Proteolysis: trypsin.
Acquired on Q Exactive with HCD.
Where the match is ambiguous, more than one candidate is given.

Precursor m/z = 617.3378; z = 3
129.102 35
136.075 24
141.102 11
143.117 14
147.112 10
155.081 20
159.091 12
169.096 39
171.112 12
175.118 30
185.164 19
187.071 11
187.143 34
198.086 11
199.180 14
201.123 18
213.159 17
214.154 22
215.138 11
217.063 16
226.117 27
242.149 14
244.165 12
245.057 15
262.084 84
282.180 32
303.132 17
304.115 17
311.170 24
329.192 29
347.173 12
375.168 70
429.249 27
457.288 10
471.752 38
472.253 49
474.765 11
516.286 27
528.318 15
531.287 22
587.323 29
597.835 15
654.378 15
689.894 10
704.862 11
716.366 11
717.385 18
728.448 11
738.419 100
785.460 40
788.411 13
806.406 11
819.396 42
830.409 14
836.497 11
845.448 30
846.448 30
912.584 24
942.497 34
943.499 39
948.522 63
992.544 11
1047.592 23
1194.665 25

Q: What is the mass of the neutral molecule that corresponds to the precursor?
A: Evaluating 3 × (m/z − 1.00728) gives 1848.992 Da.

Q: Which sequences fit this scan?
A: M(ox)NIPAIFVYGGTIKPGR
Est. probability: 99%

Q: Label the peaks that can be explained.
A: 136.075 (imm Y); 175.118 (y1+); 198.086 (b2-CH4SO+); 245.057 (b2-NH3+); 262.084 (b2+); 282.180 (IPA internal); 311.170 (b3-CH4SO+); 329.192 (y3+); 347.173 (a3+); 375.168 (b3+); 429.249 (PAIF internal); 457.288 (y4+); 474.765 (y9++); 528.318 (PAIFV internal); 597.835 (y11++); 654.378 (y12++); 689.894 (y13++); 738.419 (y14++); 785.460 (y8+); 948.522 (y9+); 1047.592 (y10+); 1194.665 (y11+)